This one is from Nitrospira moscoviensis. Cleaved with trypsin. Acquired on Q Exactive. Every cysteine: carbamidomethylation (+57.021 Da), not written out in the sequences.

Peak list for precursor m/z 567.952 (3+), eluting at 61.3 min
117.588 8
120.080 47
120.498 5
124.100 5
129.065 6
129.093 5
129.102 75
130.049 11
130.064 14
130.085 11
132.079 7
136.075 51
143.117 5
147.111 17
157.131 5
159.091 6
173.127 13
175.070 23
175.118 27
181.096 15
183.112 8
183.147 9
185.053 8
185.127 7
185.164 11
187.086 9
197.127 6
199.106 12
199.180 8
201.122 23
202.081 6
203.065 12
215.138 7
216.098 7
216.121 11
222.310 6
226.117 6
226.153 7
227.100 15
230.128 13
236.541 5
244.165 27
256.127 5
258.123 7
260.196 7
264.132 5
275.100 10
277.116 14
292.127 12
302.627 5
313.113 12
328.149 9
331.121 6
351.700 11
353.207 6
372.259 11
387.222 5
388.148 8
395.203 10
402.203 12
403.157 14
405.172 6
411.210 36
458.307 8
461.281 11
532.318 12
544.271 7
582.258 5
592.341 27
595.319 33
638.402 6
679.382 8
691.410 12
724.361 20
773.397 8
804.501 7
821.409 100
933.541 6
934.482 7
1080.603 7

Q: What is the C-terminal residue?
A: It is lysine (K).

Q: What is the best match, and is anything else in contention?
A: {"DSQYQFELVGYKPK": "secure"}

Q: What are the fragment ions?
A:
147.111  y1
244.165  y2
372.259  y3
592.341  y5
691.410  y6
804.501  y7
933.541  y8
1080.603  y9
203.065  b2
331.121  b3
129.102  y1-H2O
130.085  y1-NH3
226.153  y2-H2O
185.053  b2-H2O
313.113  b3-H2O
175.070  a2
405.172  internal QFE
120.080  imm. F
136.075  imm. Y
Further peaks fit a co-eluting peptide: LSLPETVYGR/2 at m/z 567.81, with y1 175.118, b2 201.122, y3 395.203, y5 595.319, y6 724.361, y7 821.409